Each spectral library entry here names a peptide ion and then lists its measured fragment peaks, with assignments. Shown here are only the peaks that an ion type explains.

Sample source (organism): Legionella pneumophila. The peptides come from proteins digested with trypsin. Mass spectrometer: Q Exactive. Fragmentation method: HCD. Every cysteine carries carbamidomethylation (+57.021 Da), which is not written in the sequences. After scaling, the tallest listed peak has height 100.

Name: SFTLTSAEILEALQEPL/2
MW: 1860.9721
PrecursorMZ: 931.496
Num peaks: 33
101.07 2 imm(Q)
120.08 3 imm(F)
132.10 10 y1
185.13 2 int. AL
207.11 3 a2
211.14 2 y2-H2O
229.15 100 y2
235.11 4 b2
240.10 2 int. QE-H2O
242.15 4 int. LQ
243.13 2 int. EI
258.11 8 int. QE
313.19 2 int. ALQ
314.17 3 int. AEI
318.14 6 b3-H2O
336.15 4 b3
340.19 5 y3-H2O
358.20 4 y3
371.19 4 int. LQE
427.25 3 int. AEIL
431.23 3 b4-H2O
442.23 5 int. EALQ
468.25 3 y4-H2O
486.26 2 y4
532.28 3 b5-H2O
550.29 2 b5
690.35 3 b7-H2O
819.39 5 b8-H2O
837.40 4 b8
950.48 4 b9
1063.57 2 b10
1192.61 2 b11
1245.63 2 b12-H2O
Assignment confidence: 0.99

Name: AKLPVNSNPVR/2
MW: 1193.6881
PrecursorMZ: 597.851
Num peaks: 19
169.13 4 int. PV-CO
175.12 5 y1
183.11 3 b2-NH3
197.13 4 int. PV
200.14 32 b2
211.14 2 int. LP
295.21 18 b3-H2O
296.20 5 b3-NH3
311.17 2 int. PVN
313.22 25 b3
371.24 2 y3
441.74 15 y8^2
498.28 11 y9^2
572.31 3 y5
686.36 10 y6
785.43 6 y7
865.45 2 y8-NH3
882.48 100 y8
995.56 18 y9
Assignment confidence: 0.99

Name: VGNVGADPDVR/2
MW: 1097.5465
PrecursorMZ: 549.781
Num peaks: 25
129.07 2 int. GA
129.10 10 a2
157.10 15 b2
159.08 7 int. AD-CO
172.07 10 int. GN
175.12 10 y1
186.12 24 int. NV-CO
187.07 13 int. AD
213.09 3 int. DP
214.12 8 int. NV
243.15 6 a3
271.14 72 b3
274.19 83 y2
342.21 23 a4
370.21 8 b4
469.24 3 y4-NH3
481.24 3 b6-NH3
486.27 88 y4
601.29 11 y5
672.33 13 y6
729.35 100 y7
828.42 16 y8
942.46 3 y9
982.46 5 y10-NH3
999.49 9 y10
Assignment confidence: 0.99

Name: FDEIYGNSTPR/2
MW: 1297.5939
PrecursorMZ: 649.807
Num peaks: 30
102.06 4 imm(E)
120.08 33 imm(F)
136.08 10 imm(Y)
175.12 3 y1
215.14 7 int. EI-CO
217.08 2 int. DE-CO
235.11 20 a2
243.13 4 int. EI
245.08 13 int. DE
255.15 5 y2-NH3
263.10 53 b2
272.17 11 y2
358.16 7 int. DEI
364.15 6 a3
373.22 4 y3
374.14 3 b3-H2O
392.15 55 b3
460.25 4 y4
477.24 5 a4
505.23 6 b4
574.29 8 y5
614.29 3 y6-NH3
631.32 52 y6
776.37 3 y7-H2O
777.35 4 y7-NH3
794.38 100 y7
907.46 23 y8
1018.50 2 y9-H2O
1036.51 14 y9
1151.54 5 y10
Assignment confidence: 0.99

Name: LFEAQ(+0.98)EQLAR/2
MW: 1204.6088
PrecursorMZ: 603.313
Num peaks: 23
102.06 6 imm(E)
120.08 64 imm(F)
158.09 4 y1-NH3
173.09 13 int. EA-CO
175.12 15 y1
183.08 4 int. EA-H2O
201.09 4 int. EA
233.16 100 a2
246.16 10 y2
249.12 9 int. FE-CO
261.16 41 b2
277.12 14 int. FE
348.16 5 int. FEA
359.24 7 y3
390.20 8 b3
487.30 15 y4
616.34 24 y5
727.37 7 y6-H2O
745.38 33 y6
816.42 66 y7
927.45 18 y8-H2O
945.46 90 y8
1092.53 14 y9
Assignment confidence: 0.99